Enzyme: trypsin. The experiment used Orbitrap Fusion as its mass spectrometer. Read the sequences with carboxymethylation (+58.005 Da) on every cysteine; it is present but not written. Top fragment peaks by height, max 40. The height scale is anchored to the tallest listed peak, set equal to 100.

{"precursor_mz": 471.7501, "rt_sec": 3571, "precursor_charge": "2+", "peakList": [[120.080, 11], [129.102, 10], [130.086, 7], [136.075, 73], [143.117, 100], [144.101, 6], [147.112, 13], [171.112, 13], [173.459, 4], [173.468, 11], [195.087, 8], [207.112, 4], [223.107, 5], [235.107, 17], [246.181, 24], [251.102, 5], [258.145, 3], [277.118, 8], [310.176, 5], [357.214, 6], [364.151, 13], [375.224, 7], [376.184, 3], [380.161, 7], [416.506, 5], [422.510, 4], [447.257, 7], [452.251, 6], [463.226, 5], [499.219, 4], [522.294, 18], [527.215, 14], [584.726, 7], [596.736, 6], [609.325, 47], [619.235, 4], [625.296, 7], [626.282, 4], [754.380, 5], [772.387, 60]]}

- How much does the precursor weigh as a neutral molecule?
  941.486 Da, found by subtracting 1.00728 from the m/z and multiplying the difference by 2.

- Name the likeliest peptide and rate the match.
  - GLYSFEVK	very strong

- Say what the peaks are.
  a2 143.117, immonium Y 136.075, y6 772.387, y5 609.325, y2 246.181, y4 522.294, internal SF 235.107, internal YSFE 527.215, internal SFE 364.151, y1 147.112, b2 171.112, immonium F 120.080, y1-H2O 129.102, internal FE 277.118, y1-NH3 130.086, y3 375.224, y3-H2O 357.214, internal YS 251.102, y6-H2O 754.380, internal YS-CO 223.107, internal SF-CO 207.112, internal FEV 376.184